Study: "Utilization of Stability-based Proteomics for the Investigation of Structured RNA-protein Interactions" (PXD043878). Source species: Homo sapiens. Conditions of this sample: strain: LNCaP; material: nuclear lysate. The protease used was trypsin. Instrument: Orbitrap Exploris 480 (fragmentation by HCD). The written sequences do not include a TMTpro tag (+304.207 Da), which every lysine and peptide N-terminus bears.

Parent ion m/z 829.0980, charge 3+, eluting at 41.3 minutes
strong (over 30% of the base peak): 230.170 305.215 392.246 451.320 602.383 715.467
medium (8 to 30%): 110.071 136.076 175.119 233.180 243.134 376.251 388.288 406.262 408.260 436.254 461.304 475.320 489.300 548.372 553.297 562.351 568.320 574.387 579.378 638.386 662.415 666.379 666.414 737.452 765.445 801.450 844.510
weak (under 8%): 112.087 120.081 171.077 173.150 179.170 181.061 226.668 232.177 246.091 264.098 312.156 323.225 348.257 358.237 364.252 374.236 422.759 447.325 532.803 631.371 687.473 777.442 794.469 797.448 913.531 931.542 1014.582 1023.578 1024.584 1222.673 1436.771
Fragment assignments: {"y1": 451.32, "y2": 579.38, "y3": 666.41, "y4": 794.47, "b1": 392.25, "b2": 489.30, "b3": 602.38, "b4": 715.47, "b5": 844.51, "b6": 931.54, "y2-NH3": 562.35, "y4-NH3": 777.44, "b6-H2O": 913.53, "b7-H2O": 1014.58, "a1": 364.25, "a2": 461.30, "a3": 574.39, "a4": 687.47, "int. IE": 243.13, "int. NM": 246.09, "cleaved tag": 305.22}
Best match: SPLIESTANMDNNQSQK
Reliability: 0.99
Modified residues: only the fixed ones | Molecular formula: C91[13C]14H175N25[15N]4O37S | Error: -2.2 ppm | Intensity explained: 47% | Cleavages seen: 10 of 16 | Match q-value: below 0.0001 | Protein: Protein phosphatase 1 regulatory subunit 12A (PPP1R12A, O14974) | Protein positions: 299-315 | Measured neutral mass: 2484.272 Da | Stretches of unproven order: T7-N13